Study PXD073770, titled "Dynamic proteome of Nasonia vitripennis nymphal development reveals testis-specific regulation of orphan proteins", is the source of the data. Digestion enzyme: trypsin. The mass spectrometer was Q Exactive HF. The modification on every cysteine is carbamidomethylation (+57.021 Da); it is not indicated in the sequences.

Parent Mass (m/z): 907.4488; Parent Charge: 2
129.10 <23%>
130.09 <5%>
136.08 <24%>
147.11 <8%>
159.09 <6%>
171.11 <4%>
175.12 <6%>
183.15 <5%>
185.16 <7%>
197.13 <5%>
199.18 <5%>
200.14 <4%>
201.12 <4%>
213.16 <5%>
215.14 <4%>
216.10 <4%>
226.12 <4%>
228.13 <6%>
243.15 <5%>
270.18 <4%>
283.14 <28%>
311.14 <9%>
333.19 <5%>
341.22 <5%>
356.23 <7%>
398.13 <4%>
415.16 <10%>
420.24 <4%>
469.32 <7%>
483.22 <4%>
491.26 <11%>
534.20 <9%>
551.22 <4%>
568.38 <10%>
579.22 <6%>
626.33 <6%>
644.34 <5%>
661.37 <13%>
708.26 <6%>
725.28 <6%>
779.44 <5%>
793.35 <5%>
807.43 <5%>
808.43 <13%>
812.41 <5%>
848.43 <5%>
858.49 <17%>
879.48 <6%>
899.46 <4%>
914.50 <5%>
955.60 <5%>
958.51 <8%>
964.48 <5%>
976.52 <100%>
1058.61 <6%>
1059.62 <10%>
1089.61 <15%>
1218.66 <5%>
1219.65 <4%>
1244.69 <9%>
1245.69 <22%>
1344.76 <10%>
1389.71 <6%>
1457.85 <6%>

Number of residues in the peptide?
16 residues long.

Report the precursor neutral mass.
The calculation (m/z − 1.00728) × 2 returns 1812.883 Da.

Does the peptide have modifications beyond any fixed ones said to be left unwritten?
No.

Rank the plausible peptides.
FYNGNEIPAFGLGTWK
Conf.: 0.99

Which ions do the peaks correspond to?
- y1-H2O+, 129.10
- y1-NH3+, 130.09
- imm. Y, 136.08
- y1+, 147.11
- imm. W, 159.09
- internal GL, 171.11
- internal GLG, 228.13
- a2+, 283.14
- b2+, 311.14
- y2+, 333.19
- internal NGNE, 415.16
- y4+, 491.26
- b5-NH3+, 579.22
- y6-NH3+, 644.34
- y6+, 661.37
- b6-NH3+, 708.26
- b6+, 725.28
- y7+, 808.43
- y8+, 879.48
- y9-H2O+, 958.51
- y9+, 976.52
- y10+, 1089.61
- y11+, 1218.66
- y13+, 1389.71